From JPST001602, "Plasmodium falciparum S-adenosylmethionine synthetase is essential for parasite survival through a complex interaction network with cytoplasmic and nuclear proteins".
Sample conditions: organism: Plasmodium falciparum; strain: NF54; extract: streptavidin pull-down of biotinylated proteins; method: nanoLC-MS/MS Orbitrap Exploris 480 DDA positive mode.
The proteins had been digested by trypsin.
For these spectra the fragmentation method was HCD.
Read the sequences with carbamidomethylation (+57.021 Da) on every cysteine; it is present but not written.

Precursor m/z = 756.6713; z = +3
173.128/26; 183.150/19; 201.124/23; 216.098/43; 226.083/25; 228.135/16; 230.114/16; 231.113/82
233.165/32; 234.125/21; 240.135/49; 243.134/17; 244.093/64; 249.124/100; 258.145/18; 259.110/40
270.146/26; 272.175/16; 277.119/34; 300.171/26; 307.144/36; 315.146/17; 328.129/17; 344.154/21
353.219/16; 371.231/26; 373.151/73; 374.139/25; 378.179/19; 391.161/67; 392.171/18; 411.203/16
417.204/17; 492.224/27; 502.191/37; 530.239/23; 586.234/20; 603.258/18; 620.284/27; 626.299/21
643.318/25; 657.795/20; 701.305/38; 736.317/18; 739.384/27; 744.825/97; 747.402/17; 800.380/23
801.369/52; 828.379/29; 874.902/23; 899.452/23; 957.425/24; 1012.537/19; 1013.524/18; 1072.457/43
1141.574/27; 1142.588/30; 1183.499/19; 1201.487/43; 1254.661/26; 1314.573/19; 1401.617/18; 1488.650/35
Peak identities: 249.124 [a2] | 744.825 [y13++] | 373.151 [b3-H2O] | 391.161 [b3] | 244.093 [internal NE] | 801.369 [y14++] | 1201.487 [y10] | 1072.457 [y9] | 216.098 [internal NE-CO] | 259.110 [b2-H2O] | 701.305 [y12++] | 502.191 [b4-H2O] | 307.144 [y2] | 1488.650 [y13] | 277.119 [b2] | 828.379 [y7] | 492.224 [y4] | 620.284 [y5] | 173.128 [internal IS-CO] | 226.083 [internal NE-H2O] | 374.139 [b3-NH3] | 957.425 [y8] | 874.902 [y15++] | 201.124 [internal IS] | 657.795 [y11++] | 1314.573 [y11] | 378.179 [y3] | 1183.499 [y10-H2O] | 603.258 [y5-NH3] | 736.317 [y13-NH3++] | 1401.617 [y12] | 243.134 [internal LE]
Possible identities:
* EFNEFISSLEDEAHQNACK | near certain
Modified residues: only the fixed ones
Elemental formula: C96H142N26O36S
Monoisotopic mass: 2266.9801 Da
Explained intensity: 61%
Cleavages seen: 15 of 18
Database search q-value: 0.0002
Precursor neutral mass: 2266.992 Da
Residues whose order the peaks leave open: E1-F2, A13-H14, C18-K19